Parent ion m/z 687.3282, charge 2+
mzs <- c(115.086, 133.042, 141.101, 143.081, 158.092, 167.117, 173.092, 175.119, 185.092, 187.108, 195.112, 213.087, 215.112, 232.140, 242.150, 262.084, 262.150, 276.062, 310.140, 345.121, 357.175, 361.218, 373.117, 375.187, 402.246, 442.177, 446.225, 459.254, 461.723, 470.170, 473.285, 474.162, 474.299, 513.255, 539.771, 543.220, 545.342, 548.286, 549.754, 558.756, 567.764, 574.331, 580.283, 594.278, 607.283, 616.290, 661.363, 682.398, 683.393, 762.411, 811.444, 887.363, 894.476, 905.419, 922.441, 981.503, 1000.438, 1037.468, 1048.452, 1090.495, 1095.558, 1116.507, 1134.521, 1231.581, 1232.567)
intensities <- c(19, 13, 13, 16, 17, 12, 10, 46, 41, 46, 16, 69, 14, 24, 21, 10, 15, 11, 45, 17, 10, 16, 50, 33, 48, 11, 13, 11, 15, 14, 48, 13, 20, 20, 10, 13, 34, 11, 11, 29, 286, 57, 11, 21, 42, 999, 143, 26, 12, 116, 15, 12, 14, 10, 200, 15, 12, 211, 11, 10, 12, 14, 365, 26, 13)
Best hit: AAPPDC(cam)TSTAGLGR
Confidence in the match: very high
Other candidates: none
Monoisotopic mass: 1372.6405 Da | Error: +1.0 ppm | Share of listed intensity explained: 86% | Backbone bonds with an ion: 11 of 13 | Measured neutral mass: 1372.642 Da | Stretches of unproven order: G11-L12
Annotation: a2 115.086, imm(C(cam)) 133.042, b2 143.081, y1-NH3 158.092, internal PP-CO 167.117, internal TA 173.092, y1 175.119, internal PD-CO 185.092, internal PP 195.112, internal PD 213.087, y2-NH3 215.112, y2 232.140, internal AGL 242.150, internal C(cam)T 262.084, internal PPD 310.140, internal PDC(cam) 373.117, y4 402.246, y9++ 461.723, internal PPDC(cam) 470.170, y5 473.285, internal PDC(cam)T 474.162, y11-H2O++ 558.756, y11++ 567.764, y6 574.331, y12-H2O++ 607.283, y12++ 616.290, y7 661.363, y8 762.411, y9-NH3 905.419, y9 922.441, y10 1037.468, y11-H2O 1116.507, y11 1134.521, y12 1231.581

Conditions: Sample details: run type: standard. Fragment ions were generated by HCD. The peptides are synthetic standards.